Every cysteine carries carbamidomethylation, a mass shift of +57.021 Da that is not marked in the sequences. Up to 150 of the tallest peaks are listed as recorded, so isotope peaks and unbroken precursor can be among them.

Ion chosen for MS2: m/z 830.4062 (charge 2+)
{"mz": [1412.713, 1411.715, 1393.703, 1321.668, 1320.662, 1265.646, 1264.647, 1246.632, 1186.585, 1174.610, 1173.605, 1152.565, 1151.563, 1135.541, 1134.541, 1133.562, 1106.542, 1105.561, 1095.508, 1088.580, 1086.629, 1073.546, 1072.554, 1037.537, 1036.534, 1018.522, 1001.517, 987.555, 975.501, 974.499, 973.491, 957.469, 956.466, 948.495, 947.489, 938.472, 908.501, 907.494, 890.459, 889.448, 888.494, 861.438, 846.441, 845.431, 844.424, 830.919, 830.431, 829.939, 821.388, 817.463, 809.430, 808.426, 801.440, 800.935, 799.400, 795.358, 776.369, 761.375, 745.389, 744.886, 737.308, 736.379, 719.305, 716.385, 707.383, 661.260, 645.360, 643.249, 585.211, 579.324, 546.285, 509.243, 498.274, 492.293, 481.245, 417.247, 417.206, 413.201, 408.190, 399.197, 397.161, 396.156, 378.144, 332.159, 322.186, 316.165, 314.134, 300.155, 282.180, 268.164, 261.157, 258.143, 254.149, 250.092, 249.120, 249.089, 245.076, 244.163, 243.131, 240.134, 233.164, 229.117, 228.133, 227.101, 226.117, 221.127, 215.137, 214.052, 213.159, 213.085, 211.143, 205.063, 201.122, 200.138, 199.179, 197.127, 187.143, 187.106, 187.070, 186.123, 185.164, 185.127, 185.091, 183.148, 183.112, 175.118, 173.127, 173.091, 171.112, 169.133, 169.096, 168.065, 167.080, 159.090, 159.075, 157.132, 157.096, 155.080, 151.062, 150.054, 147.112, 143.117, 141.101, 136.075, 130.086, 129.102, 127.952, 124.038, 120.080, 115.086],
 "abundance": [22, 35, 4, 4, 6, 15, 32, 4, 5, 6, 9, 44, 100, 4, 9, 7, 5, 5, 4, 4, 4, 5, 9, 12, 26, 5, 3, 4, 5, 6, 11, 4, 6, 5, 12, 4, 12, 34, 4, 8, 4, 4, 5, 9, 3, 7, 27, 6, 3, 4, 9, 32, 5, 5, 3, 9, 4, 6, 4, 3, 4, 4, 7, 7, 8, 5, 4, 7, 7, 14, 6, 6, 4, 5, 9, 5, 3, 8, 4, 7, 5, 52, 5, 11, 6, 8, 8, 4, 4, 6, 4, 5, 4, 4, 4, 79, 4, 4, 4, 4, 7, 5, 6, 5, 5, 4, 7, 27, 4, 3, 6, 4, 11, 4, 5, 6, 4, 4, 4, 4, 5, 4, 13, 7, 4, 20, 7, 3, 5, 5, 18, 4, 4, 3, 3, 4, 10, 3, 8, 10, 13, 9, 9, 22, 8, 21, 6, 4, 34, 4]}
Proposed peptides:
1. TM[+15.9949]FLN[+0.9840]EVTQSGIFR: 99%
PTMs: oxidation on M2 and deamidation on N5
Calculated monoisotopic mass: 1658.7974 Da
Mass error: +0.3 ppm
Intensity explained: 53%
Neutral mass: 1658.798 Da
Matched peaks: 175.118: y1, 322.186: y2, 492.293: y4, 579.324: y5, 707.383: y6, 808.426: y7, 907.494: y8, 1036.534: y9, 1151.563: y10, 1264.647: y11, 1411.715: y12, 249.089: b2, 396.156: b3, 509.243: b4, 1018.522: y9-H2O, 1133.562: y10-H2O, 1134.541: y10-NH3, 1246.632: y11-H2O, 1393.703: y12-H2O, 185.091: b2-CH4SO, 332.159: b3-CH4SO, 378.144: b3-H2O, 481.245: a4, 821.388: parent-H2O 2+, 143.117: internal GI-CO, 171.112: internal GI, 173.127: internal VT-CO, 183.112: internal VT-H2O, 201.122: internal VT, 229.117: internal LN[+0.9840], 233.164: internal FL-CO, 240.134: internal SGI-H2O, 245.076: internal N[+0.9840]E, 258.143: internal SGI, 261.157: internal FL, 120.080: Imm-F, 250.092: b2 isotope, 397.161: b3 isotope, 809.430: y7 isotope, 908.501: y8 isotope, 1037.537: y9 isotope, 1135.541: y10-NH3 isotope, 1152.565: y10 isotope, 1265.646: y11 isotope, 1412.713: y12 isotope

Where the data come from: Protein cleavage by trypsin. Recorded with HCD fragmentation (instrument: Q Exactive Plus).